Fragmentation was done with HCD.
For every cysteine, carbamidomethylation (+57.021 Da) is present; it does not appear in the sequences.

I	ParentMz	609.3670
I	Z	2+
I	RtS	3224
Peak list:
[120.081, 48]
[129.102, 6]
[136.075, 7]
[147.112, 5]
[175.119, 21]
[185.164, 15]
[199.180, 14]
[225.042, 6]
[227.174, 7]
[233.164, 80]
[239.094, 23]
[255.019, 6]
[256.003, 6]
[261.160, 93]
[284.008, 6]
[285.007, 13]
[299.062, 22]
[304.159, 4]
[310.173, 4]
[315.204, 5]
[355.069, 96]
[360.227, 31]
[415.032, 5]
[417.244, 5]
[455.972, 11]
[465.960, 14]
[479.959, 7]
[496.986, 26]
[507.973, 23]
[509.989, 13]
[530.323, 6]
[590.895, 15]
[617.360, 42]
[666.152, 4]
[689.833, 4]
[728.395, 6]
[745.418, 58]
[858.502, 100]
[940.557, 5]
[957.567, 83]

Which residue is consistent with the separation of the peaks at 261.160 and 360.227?
A difference of 99.067 is observed; it matches valine (V), residue mass 99.068.

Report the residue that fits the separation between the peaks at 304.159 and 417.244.
The peaks are 113.085 apart, matching leucine or isoleucine (L/I) with residue mass 113.084.

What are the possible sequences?
  FLVLQSLLER (confidence 0.99)

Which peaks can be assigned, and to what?
120.081 = imm. F; 175.119 = y1; 199.180 = internal LL-CO; 227.174 = internal LL; 233.164 = a2; 261.160 = b2; 304.159 = y2; 360.227 = b3; 417.244 = y3; 530.323 = y4; 617.360 = y5; 728.395 = y6-NH3; 745.418 = y6; 858.502 = y7; 957.567 = y8

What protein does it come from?
Fanconi anemia group E protein (FANCE, Q9HB96), residues 451 to 460.

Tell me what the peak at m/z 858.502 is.
The annotation at m/z 858.502 is y7, which stands for the last 7 residues (LQSLLER), charge 1+.